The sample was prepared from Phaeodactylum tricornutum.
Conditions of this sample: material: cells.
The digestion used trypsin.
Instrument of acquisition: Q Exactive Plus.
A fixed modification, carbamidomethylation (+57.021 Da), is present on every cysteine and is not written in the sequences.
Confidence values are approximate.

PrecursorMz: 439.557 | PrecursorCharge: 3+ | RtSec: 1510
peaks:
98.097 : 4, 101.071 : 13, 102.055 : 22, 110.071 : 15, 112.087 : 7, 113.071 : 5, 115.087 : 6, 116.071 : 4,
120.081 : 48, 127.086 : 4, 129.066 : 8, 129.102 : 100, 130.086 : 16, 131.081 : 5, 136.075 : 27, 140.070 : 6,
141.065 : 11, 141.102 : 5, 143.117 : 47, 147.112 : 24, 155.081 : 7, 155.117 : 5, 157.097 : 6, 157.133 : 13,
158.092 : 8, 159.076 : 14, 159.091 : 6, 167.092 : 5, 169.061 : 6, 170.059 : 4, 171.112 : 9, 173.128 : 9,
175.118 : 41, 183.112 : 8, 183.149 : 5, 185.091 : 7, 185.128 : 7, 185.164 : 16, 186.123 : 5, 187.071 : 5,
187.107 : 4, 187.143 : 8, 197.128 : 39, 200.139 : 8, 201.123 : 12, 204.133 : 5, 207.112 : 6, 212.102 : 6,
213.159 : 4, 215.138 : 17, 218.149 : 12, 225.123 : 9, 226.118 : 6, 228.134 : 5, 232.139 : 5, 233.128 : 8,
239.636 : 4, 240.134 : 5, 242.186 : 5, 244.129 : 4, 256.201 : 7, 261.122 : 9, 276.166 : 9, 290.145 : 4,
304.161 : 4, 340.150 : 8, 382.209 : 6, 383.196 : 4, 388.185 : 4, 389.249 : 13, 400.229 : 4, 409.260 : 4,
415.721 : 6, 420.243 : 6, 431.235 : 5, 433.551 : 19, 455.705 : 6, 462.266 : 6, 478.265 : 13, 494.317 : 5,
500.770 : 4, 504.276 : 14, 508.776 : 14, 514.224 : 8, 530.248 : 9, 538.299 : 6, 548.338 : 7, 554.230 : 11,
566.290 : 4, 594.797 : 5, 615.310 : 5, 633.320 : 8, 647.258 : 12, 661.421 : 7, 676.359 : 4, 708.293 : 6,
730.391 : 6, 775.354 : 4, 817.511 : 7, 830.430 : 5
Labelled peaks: 175.118: y1, 102.055: Imm-E, 433.551: parent-H2O^3, 504.276: y4, 508.776: y8^2, 389.249: y3, 101.071: a1, 554.230: b5-NH3, 276.166: y2, 633.320: y5, 158.092: a2, 112.087: Imm-R-NH3, 169.061: b2-NH3, 455.705: b8-H2O^2, 615.310: y5-H2O, 594.797: y10^2, 186.123: y3-H2O^2, 244.129: y4-NH3^2, 566.290: y9^2
First choice: QGDNRLEDLTR, 0.99
Molecular formula: C52H89N19O21; Intensity explained: 21%; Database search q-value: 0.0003; From protein: Protein kinase domain-containing protein (PTTT1_LOCUS6037, A0A8J9X1I9); Residues: 309-319
Probably mixed in: QTVAVGVIKATTK/3 at m/z 439.27, with 147.112: y1, 420.243: y4, 548.338: y5, 661.421: y6, 817.511: y8